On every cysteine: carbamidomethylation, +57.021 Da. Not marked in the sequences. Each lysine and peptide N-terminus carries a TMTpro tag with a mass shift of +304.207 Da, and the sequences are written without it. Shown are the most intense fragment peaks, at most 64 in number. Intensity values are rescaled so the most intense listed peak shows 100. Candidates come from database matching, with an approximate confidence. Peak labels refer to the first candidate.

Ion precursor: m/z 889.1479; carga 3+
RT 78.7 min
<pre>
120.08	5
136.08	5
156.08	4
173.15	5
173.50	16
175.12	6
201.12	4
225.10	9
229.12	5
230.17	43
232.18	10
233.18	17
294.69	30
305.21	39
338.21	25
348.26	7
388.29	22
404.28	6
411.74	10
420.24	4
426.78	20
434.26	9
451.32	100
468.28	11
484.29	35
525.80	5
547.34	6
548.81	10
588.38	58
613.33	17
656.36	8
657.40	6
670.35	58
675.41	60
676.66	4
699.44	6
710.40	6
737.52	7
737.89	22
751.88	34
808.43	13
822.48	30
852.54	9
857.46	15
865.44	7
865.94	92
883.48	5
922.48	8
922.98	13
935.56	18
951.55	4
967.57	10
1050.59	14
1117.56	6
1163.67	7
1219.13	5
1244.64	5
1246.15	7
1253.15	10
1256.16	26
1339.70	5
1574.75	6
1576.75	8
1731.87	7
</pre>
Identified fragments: 451.32 [y1+ +K] | 588.38 [y2+ +H] | 294.69 [y2++] | 675.41 [y3+ +S] | 338.21 [y3++] | 822.48 [y4+ +F] | 411.74 [y4++] | 935.56 [y5+ +L] | 468.28 [y5++] | 1050.59 [y6+ +D] | 525.80 [y6++] | 1163.67 [y7+ +L] | 737.52 [b1+ +K] | 852.54 [b2+ +D] | 426.78 [b2++] | 967.57 [b3+ +D] | 484.29 [b3++] | 548.81 [b4++ +E] | 613.33 [b5++ +E] | 1339.70 [b6+ +N] | 670.35 [b6++] | 751.88 [b7++ +Y] | 808.43 [b8++ +L] | 865.94 [b9++ +D] | 922.48 [b10++ +L] | 657.40 [y3-H2O+] | 883.48 [p-NH3+++] | 201.12 [int. LD-CO] | 225.10 [int. SH] | 229.12 [int. LD] | 120.08 [imm(F)] | 136.08 [imm(Y)] | 305.21 [tag ion] | 922.98 [b10++ isotope]
Suggested sequence: KDDEENYLDLFSHK
Estimated confidence: secure
Elemental formula: C101[13C]21H188N22[15N]6O37; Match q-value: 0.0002; Protein: KH domain-containing, RNA-binding, signal transduction-associated protein 1 (Khdrbs1, Q91V33); Position in protein: 139-152; Species: Rattus norvegicus

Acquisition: Sample source (organism): Rattus norvegicus. Sample details: material: whole brain. The protease here was trypsin. The fragmentation method was HCD, and the measurements were made on Orbitrap Fusion.